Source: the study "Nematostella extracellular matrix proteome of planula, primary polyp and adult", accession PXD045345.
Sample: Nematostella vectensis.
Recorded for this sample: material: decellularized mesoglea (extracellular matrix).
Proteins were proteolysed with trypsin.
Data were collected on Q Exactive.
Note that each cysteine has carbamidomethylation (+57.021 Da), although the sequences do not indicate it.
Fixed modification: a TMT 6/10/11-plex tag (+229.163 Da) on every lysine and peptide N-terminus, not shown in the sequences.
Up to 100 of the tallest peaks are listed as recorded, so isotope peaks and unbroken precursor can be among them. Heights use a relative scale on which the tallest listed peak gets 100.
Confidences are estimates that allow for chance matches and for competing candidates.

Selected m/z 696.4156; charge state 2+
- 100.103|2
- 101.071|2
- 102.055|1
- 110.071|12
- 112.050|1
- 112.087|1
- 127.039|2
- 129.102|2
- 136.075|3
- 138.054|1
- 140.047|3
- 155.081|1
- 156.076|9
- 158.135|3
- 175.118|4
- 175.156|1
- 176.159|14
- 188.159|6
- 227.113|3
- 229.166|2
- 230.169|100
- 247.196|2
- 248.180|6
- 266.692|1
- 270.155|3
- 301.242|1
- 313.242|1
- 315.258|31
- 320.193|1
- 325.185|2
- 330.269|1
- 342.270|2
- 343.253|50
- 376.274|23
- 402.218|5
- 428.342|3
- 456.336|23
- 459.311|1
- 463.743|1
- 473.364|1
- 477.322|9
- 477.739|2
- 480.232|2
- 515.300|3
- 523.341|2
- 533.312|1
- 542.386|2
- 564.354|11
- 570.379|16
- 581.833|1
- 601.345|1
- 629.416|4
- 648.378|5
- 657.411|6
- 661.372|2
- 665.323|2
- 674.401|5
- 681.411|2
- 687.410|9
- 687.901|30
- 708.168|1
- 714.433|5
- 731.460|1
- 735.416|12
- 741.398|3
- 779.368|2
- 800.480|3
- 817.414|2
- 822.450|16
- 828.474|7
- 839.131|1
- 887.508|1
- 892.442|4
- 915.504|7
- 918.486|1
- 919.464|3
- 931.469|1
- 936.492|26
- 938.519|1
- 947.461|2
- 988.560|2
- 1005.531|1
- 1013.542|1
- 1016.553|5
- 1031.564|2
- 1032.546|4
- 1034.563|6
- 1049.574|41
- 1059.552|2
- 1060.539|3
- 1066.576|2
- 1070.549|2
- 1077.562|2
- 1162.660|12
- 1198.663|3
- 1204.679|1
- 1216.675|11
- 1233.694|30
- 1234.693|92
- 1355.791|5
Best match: ILNSGNSTK [99%]
Mods: only the fixed ones; Monoisotopic mass: 1390.8186 Da; Source protein: Uncharacterized protein (NEMVEDRAFT_v1g225590, A7TDD6); Residues: 1-9; Measured neutral mass: 1390.817 Da
What each peak is:
- 376.274: y1
- 477.322: y2
- 564.354: y3
- 735.416: y5
- 822.450: y6
- 936.492: y7
- 1049.574: y8
- 343.253: b1
- 456.336: b2
- 570.379: b3
- 657.411: b4
- 714.433: b5
- 828.474: b6
- 915.504: b7
- 1016.553: b8
- 459.311: y2-H2O
- 661.372: y4-NH3
- 918.486: y7-H2O
- 919.464: y7-NH3
- 1031.564: y8-H2O
- 1032.546: y8-NH3
- 315.258: a1
- 428.342: a2
- 542.386: a3
- 629.416: a4
- 800.480: a6
- 887.508: a7
- 988.560: a8
- 687.410: parent-H2O²⁺
- 687.901: parent-NH3²⁺
- 230.169: intact tag